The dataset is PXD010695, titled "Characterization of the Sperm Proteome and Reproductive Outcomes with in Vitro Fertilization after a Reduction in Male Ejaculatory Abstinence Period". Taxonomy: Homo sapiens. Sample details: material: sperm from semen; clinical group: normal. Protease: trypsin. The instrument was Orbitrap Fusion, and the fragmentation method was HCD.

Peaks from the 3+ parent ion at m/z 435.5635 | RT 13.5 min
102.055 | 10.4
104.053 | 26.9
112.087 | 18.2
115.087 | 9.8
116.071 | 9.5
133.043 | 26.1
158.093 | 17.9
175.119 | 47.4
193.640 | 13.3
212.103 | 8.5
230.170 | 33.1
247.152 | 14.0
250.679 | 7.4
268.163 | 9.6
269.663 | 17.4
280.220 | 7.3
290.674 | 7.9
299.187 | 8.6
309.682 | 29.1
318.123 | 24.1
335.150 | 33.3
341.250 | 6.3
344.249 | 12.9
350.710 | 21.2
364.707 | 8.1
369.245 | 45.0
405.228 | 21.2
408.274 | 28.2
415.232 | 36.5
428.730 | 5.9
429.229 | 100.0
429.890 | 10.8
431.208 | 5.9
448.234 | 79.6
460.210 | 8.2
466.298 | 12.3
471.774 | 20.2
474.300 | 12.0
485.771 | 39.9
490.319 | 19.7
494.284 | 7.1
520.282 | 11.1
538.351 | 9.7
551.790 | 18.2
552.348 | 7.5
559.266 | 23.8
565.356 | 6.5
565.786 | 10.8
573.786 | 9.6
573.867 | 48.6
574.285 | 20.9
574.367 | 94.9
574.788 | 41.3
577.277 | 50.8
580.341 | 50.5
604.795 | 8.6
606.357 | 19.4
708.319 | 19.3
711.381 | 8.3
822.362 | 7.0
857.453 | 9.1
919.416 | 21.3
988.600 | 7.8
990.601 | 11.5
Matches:
- [TMT6plex]-RPNMELC[Carbamidomethyl]R - 0.99
Mods: a TMT 6/10/11-plex tag on the N-terminus and carbamidomethylation on C7; Theoretical neutral mass: 1303.6692 Da; Share of listed intensity explained: 53%; Bond coverage: 7 of 7; Precursor neutral mass: 1303.669 Da; Residues whose order the peaks leave open: none
Fragment ions:
m/z 175.119: y_1
m/z 335.150: y_2
m/z 448.234: y_3
m/z 577.277: y_4
m/z 708.319: y_5
m/z 822.362: y_6
m/z 919.416: y_7
m/z 460.210: y_7^2+
m/z 193.640: b_1^2+
m/z 299.187: b_3^2+
m/z 364.707: b_4^2+
m/z 857.453: b_5
m/z 429.229: b_5^2+
m/z 485.771: b_6^2+
m/z 565.786: b_7^2+
m/z 158.093: y_1-17
m/z 318.123: y_2-17
m/z 431.208: y_3-17
m/z 559.266: y_4-18
m/z 466.298: b_2-17
m/z 580.341: b_3-17
m/z 290.674: b_3-17^2+
m/z 711.381: b_4-17
m/z 429.890: precursor-17^3+
m/z 212.103: internal-PN
m/z 102.055: Imm-E
m/z 104.053: Imm-M
m/z 112.087: Imm-R-17
m/z 133.043: Imm-C(cam)
m/z 230.170: whole tag